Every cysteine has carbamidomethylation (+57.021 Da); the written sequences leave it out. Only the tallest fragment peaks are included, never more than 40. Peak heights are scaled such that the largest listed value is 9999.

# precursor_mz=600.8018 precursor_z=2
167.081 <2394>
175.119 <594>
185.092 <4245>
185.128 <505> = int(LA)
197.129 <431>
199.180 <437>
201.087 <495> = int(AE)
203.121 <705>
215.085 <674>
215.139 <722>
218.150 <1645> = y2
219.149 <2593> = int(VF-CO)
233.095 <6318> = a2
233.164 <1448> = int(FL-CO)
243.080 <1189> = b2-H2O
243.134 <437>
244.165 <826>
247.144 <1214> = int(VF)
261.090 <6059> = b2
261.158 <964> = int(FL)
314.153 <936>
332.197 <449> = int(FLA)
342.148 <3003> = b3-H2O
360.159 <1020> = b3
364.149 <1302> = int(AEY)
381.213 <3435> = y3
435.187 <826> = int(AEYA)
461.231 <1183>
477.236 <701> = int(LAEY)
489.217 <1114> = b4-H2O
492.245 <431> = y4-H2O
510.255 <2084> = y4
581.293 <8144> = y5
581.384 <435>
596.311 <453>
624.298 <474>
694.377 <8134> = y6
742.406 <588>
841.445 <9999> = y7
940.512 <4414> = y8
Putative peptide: EMVFLAEYAK
Confidence: high, 99%
Theoretical neutral mass: 1199.5896 Da; Explained intensity: 81%; From protein: DUF302 domain-containing protein (aq_1802, O67670); Location: 127-136

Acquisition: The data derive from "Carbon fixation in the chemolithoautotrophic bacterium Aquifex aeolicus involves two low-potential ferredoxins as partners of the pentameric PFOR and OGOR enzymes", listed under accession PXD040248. Derived from Aquifex aeolicus. Experimental condition: strain: VF5; material: cells; medium: SME mineral medium with thiosulfate under H2/CO2; time: late exponential phase; extract: total protein extract (5% SDS), S-Trap digestion. The protease here was trypsin. For these measurements the instrument was Q Exactive and fragmentation was done by HCD.